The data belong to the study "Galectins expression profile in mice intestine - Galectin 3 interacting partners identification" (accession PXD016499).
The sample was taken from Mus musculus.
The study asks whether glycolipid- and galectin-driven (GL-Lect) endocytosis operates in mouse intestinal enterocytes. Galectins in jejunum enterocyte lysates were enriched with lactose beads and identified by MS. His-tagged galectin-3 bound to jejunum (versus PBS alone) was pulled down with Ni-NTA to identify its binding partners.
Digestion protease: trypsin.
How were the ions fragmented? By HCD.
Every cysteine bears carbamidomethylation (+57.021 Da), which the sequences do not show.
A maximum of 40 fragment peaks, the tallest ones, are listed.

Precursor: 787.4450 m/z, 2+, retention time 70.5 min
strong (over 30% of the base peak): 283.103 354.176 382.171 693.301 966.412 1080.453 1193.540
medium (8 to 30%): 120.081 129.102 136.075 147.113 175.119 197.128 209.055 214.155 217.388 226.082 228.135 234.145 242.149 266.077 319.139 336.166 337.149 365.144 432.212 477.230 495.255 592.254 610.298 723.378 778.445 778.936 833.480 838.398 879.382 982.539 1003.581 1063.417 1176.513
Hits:
- QLESLGISLQTSGIK (prob. 90%)
Modified residues: none; Formula: C68H120N18O24; Precursor error: +2.0 ppm; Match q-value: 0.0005; Source protein: Kinesin family member 13B (Kif13b, A0A286YCV9); Location: 428-442; Organism: Mus musculus; Neutral mass: 1572.875 Da; Residues the ladder does not order: Q1-L2, E3-L5, G6-I7, S8-I14
Peaks accounted for: y1-H2O 129.102, y1 147.113, a2 214.155, b2 242.149, prec-H2O^2 778.445, prec-NH3^2 778.936, y8 833.480, y10 1003.581